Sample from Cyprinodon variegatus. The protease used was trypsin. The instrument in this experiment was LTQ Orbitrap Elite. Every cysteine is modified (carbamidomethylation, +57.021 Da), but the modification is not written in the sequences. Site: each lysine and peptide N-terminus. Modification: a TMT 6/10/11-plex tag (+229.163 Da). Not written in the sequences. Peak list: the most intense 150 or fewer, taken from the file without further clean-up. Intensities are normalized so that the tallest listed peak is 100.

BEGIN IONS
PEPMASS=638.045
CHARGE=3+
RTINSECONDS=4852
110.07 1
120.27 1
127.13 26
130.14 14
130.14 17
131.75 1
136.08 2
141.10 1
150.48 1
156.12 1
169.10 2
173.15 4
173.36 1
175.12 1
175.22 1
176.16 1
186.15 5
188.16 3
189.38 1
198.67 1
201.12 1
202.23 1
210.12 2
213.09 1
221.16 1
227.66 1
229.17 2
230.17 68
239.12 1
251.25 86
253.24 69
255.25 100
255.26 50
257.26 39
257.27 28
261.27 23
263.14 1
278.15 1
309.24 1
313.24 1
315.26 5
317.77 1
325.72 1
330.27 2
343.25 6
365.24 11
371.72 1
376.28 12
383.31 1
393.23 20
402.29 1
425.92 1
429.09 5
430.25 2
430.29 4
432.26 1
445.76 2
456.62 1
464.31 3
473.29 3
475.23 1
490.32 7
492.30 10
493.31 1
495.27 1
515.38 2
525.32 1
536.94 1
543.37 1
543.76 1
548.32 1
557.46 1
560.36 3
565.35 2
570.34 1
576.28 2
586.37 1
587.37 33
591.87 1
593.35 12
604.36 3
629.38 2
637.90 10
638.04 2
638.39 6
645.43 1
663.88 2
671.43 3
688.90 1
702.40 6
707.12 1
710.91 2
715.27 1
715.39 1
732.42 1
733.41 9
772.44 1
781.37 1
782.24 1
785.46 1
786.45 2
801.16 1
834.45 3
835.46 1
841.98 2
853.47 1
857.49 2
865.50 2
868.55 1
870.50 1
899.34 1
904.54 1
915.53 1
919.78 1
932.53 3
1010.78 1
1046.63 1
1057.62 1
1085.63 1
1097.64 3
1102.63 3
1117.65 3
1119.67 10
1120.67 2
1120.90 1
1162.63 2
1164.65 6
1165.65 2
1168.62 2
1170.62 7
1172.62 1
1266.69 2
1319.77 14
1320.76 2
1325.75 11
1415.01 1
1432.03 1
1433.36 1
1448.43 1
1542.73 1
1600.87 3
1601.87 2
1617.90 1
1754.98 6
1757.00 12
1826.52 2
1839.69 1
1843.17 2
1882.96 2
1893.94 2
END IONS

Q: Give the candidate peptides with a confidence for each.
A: YVTPYKDPNK
ID confidence: high, 99%

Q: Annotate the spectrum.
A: 127.13 tag reporter, 130.14 tag reporter, 130.14 tag reporter, 136.08 immonium Y, 230.17 tag ion, 365.24 a1, 376.28 y1, 393.23 b1, 464.31 a2, 473.29 y2-17, 490.32 y2, 492.30 b2, 493.31 b2 iso1, 565.35 a3, 570.34 y3-17, 587.37 y3, 593.35 b3, 638.04 parent^3+, 702.40 y4, 710.91 y8^2+, 853.47 b5, 1319.77 y7, 1325.75 b7

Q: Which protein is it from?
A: Acyl-coenzyme A oxidase (A0A3Q2GIA7), residues 248 to 257; it is shared, with other genes numbering 1.

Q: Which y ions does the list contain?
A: y1, y2, y3, y4, y7 and y8.